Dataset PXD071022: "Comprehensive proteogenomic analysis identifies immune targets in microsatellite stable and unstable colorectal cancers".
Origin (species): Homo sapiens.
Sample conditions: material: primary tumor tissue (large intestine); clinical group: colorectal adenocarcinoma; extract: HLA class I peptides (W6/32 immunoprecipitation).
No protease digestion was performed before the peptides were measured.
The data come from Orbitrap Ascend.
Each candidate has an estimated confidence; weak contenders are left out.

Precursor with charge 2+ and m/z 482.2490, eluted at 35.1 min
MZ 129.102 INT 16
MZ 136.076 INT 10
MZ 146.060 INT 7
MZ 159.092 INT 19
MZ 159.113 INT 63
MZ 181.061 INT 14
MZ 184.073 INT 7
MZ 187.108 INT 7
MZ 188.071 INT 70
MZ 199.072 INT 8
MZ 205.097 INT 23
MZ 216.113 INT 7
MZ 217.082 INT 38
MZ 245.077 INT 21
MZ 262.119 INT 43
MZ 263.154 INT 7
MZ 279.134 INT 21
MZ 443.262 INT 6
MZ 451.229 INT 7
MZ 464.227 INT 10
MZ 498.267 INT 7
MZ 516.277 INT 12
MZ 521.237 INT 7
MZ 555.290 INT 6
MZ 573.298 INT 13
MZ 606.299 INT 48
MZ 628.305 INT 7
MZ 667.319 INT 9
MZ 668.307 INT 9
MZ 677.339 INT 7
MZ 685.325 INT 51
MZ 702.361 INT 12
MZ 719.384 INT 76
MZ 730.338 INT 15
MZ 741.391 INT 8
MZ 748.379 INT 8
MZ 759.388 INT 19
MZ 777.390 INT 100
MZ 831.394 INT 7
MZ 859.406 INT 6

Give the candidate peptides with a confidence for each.
SVKQTGTGW (prob. 99%)

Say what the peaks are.
159.09 -> immonium W; 159.11 -> a2; 187.11 -> b2; 205.10 -> y1; 262.12 -> y2; 443.26 -> b4; 521.24 -> y5; 741.39 -> b8-H2O; 777.39 -> y7

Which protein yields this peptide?
Trinucleotide repeat-containing gene 6C protein (TNRC6C, Q9HCJ0), residues 894 to 902.

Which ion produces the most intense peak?
Assignment for m/z 777.390: y7, i.e. the last 7 residues (KQTGTGW), charge 1+.